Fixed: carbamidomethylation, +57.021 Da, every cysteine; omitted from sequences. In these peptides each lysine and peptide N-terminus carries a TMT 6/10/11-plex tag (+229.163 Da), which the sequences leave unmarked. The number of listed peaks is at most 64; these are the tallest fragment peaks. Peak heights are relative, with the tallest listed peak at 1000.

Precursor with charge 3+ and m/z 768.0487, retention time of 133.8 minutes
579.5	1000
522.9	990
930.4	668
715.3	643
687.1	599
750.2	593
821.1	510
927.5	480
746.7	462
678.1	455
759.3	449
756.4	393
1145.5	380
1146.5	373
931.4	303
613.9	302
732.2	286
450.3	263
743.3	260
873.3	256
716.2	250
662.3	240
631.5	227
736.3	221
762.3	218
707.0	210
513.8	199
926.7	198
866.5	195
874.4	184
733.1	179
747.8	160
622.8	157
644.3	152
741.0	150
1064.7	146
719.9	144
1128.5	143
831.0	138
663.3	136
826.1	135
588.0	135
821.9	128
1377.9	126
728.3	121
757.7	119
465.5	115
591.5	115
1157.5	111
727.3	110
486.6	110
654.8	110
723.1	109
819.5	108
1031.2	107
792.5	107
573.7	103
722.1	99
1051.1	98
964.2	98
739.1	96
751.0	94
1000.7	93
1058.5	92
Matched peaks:
450.3,y3
662.3,y5
873.3,y7
930.4,y8
1058.5,y9
1145.5,y10
573.7,y10^2+
792.5,b6
522.9,b8^2+
1157.5,b9
579.5,b9^2+
622.8,b10^2+
715.3,b12^2+
821.1,b14^2+
1000.7,b17^2+
1064.7,b18^2+
644.3,y5-18
613.9,b10-18^2+
687.1,b11^2+ or y12^2+
762.3,precursor-18^3+
663.3,y5 iso1
874.4,y7 iso1
931.4,y8 iso1
Shortlist:
1) TIGSFGHDLSQGPNPDFQR: 99%
PTMs: only the fixed ones
Monoisotopic mass: 2301.1341 Da
Precursor error: -4.3 ppm
Cleavages seen: 10 of 18
Protein match: Pyridoxal phosphate homeostasis protein (Plpbp, A0ABK0LN13)
Position in protein: 182-200
Protein's organism: Rattus norvegicus

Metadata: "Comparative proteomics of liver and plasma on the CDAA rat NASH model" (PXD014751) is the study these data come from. Sample organism: Rattus norvegicus. Rats were fed a choline-deficient L-amino acid-defined (CDAA) diet with cholesterol to induce NASH or a choline-supplemented (CSAA) control diet, and liver and plasma were profiled by TMT proteomics at 12 weeks to find fibrosis-predictive plasma biomarkers. Healthy and diseased animals were distributed equally across TMT plexes, and the results were integrated with liver RNA-Seq and histology. Conditions of this sample: strain: Han Wistar (RjHan:WI); time: 12 weeks on diet; diet: CDAA and CSAA animals mixed in one TMT plex. The enzyme used for digestion was trypsin. Fragmentation by CID; spectra measured on Orbitrap Fusion Lumos. Expect fragment mass errors of up to 0.5 m/z.